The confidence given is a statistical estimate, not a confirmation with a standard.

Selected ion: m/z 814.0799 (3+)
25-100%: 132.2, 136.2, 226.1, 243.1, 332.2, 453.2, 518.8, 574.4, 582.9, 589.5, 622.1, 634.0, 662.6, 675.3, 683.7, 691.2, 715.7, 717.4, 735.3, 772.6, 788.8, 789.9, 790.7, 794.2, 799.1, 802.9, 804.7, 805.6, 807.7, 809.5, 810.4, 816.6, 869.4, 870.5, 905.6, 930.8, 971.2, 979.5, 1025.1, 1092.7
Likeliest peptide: NQPYAPYAMAQLIYVQEEAIK
Match confidence: probable
Mods: none; Formula: C112H170N26O33S; Explained intensity: 28%; Bond coverage: 8 of 20; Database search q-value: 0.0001; Neutral mass: 2439.218 Da; Residues whose order the peaks leave open: N1-Q2, P3-A5, P6-A8, M9-L12, E17-K21
Assigned peaks: y8+ (979.5), y7+ (816.6), b2+ (243.1), b8+ (905.6), y5+ (589.5), imm(Y) (136.2), y9+ (1092.7), b12++ (675.3), b5+ (574.4), y6+ (717.4)

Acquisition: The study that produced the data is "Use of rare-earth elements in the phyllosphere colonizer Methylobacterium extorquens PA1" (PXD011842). The sample comes from Methylorubrum extorquens PA1. Sample details: strain: PA1; material: bacterial cells; setting: in planta (Arabidopsis thaliana phyllosphere). Peptides were produced with trypsin as the protease. Fragmentation: HCD; instrument: Orbitrap Fusion. Low-resolution MS/MS; allow 0.5 m/z on fragment masses.